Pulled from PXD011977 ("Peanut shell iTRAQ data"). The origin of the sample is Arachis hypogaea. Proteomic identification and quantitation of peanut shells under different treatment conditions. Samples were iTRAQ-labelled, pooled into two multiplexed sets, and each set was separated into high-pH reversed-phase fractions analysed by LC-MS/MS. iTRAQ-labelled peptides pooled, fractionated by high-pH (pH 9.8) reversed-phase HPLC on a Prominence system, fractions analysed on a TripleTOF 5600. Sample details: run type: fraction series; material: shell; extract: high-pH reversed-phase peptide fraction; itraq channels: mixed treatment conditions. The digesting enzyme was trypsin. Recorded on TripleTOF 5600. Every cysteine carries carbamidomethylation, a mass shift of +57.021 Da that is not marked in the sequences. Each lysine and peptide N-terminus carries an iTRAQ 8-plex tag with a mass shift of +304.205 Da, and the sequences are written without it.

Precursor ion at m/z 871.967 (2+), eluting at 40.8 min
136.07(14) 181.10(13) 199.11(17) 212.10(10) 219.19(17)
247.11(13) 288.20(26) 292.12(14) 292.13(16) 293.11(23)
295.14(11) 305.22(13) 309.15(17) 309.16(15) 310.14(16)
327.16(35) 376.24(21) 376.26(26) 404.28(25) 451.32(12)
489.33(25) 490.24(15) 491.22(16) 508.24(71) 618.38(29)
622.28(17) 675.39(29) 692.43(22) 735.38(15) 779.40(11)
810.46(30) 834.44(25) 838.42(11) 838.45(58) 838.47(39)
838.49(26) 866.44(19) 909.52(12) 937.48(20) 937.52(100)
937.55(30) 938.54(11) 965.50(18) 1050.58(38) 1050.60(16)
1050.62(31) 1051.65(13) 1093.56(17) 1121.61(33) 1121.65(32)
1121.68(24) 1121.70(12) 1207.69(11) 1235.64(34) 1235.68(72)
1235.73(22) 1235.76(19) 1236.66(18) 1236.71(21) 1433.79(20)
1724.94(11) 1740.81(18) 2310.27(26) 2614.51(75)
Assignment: AIEGYVLANPTQY (99%)
Modified residues: only the fixed ones; Calculated monoisotopic mass: 1741.9194 Da; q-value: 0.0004; Neutral mass: 1741.919 Da; Stretches of unproven order: P10-T11, Q12-Y13
Peak annotations:
ion	m/z
y2	310.14
y4	508.24
y5	622.28
b1	376.26
b2	489.33
b3	618.38
b4	675.39
b5	838.47
b6	937.52
b7	1050.62
b8	1121.65
b9	1235.68
b11	1433.79
y2-NH3	293.11
y4-NH3	491.22
a5	810.46
a9	1207.69
imm Y	136.07
tag ion	305.22